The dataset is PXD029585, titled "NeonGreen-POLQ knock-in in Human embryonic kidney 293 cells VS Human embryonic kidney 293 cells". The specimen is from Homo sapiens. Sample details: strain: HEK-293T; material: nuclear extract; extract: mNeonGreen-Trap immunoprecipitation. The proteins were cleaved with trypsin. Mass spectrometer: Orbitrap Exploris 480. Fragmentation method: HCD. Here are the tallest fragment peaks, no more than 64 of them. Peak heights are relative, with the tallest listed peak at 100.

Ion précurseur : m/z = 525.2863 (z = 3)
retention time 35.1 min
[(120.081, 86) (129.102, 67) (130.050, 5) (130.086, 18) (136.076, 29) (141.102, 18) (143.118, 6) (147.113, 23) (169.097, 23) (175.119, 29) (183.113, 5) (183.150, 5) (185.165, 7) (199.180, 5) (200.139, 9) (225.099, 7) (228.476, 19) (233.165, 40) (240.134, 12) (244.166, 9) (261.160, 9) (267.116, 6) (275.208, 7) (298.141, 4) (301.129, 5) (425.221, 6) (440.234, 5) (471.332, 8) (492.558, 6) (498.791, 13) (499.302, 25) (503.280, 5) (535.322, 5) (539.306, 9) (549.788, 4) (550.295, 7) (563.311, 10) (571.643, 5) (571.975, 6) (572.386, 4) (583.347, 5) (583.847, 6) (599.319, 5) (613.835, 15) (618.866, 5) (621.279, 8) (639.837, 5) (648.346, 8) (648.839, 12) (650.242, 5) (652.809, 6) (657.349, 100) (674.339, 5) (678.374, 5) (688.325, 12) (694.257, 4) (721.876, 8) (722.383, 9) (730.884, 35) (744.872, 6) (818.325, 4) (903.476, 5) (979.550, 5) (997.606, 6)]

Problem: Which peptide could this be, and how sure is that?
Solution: LFSTETSLQVHRR
Confidence: 99%

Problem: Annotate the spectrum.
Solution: 657.349 = y11 2+; 120.081 = imm(F); 233.165 = a2; 730.884 = y12 2+; 175.119 = y1; 613.835 = y10 2+; 498.791 = y8 2+; 648.839 = y11-NH3 2+; 563.311 = y9 2+; 261.160 = b2; 722.383 = y12-H2O 2+ M+1; 648.346 = y11-H2O 2+; 721.876 = y12-H2O 2+; 678.374 = y5-NH3; 979.550 = y8-NH3